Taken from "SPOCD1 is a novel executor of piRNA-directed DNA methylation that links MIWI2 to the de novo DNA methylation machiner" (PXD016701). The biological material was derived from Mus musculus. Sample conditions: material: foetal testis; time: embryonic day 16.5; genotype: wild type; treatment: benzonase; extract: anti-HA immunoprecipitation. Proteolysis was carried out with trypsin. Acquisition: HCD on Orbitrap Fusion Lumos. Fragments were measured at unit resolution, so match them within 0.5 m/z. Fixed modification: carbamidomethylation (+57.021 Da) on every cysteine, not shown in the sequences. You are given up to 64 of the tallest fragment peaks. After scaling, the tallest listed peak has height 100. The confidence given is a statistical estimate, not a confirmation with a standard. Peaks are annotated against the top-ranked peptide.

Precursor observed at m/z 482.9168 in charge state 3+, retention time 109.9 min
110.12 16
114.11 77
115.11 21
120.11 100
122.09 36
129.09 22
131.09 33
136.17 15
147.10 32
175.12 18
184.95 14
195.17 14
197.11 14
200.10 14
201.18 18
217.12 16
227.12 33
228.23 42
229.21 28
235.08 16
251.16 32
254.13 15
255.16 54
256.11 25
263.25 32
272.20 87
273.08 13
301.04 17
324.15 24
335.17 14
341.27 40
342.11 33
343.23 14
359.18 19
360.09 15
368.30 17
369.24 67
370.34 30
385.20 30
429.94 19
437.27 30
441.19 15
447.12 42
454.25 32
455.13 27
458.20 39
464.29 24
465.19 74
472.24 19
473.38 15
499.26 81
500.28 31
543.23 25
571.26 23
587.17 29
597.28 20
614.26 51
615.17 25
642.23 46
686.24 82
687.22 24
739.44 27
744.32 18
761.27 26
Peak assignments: y(1) at 175.12; y(2) at 272.20; y(3) at 385.20; y(4) at 499.26; y(5) at 614.26; y(6) at 761.27; b(2) at 197.11; b(4) at 458.20; b(5) at 571.26; b(6) at 686.24; y(2)-H2O at 254.13; y(5)-NH3 at 597.28; y(6)-NH3 at 744.32; b(4)-NH3 at 441.19; immonium F at 120.11; y(4) M+1 at 500.28; y(5) M+1 at 615.17; b(6) M+1 at 687.22
Best candidate: VPFNIDFDNLPR, probability 99%
Modifications: none | Chemical formula: C67H99N17O19 | Calculated monoisotopic mass: 1445.7303 Da | Error: -1.2 ppm | Matched intensity: 35% | Cleavages seen: 9 of 11 | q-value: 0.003 | Protein match: E3 ubiquitin-protein ligase RNF213 (Rnf213, E9Q555) | Protein positions: 2320-2331 | Species: Mus musculus | Order not shown by the fragments: V1-P2, F3-N4